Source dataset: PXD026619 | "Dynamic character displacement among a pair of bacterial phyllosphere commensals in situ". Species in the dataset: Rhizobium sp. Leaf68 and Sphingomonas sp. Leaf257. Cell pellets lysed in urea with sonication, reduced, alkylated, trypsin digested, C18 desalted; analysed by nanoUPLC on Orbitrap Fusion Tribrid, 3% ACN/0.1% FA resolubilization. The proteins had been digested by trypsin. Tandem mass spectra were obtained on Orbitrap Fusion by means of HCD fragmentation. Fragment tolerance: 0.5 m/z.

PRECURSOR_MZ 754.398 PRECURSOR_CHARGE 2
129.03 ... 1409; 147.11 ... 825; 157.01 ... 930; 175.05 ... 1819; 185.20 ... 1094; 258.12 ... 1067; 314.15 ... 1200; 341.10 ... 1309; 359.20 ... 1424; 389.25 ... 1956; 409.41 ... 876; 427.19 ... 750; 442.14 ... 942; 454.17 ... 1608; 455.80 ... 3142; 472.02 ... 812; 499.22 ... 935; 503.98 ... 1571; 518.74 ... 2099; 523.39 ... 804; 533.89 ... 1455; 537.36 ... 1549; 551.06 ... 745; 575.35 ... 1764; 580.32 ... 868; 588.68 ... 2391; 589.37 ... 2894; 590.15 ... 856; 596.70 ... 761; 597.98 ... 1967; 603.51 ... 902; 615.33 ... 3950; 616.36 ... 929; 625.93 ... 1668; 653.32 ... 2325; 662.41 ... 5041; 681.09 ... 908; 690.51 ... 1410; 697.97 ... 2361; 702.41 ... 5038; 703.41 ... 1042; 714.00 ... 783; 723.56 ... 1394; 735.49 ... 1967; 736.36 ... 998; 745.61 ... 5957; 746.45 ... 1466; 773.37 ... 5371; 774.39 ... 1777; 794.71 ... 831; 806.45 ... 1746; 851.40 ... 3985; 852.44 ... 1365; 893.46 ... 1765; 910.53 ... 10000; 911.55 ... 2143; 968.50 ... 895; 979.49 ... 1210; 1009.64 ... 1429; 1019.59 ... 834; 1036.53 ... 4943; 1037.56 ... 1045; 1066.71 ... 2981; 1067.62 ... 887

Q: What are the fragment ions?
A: y1 +R 175.05, y3 +TL 389.25, y5 +PE 615.33, y6 +S 702.41, y7 +A 773.37, y8 +H 910.53, y8++ 455.80, y9 +V 1009.64, y10 +G 1066.71, y10++ 533.89, y11++ +Q 597.98, y12++ +E 662.41, y13++ +A 697.97, b2 +LA 185.20, b3 +E 314.15, b4 +Q 442.14, b5 +G 499.22, b7 +VH 735.49, b8 +A 806.45, b9 +S 893.46, b6-H2O 580.32, a2 or y1-H2O 157.01, prec-H2O++ 745.61, y5 M+1 616.36, y6 M+1 703.41, b7 M+1 736.36, y7 M+1 774.39, y8 M+1 911.55, y10 M+1 1067.62

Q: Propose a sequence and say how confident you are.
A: LAEQGVHASPETLR
Confidence: high, 99%

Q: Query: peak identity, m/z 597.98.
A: The ion observed at m/z 597.98 is y11++. It represents the last 11 residues (QGVHASPETLR), charge 2+.

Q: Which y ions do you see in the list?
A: y1, y3, y5, y6, y7, y8, y9, y10, y11, y12 and y13.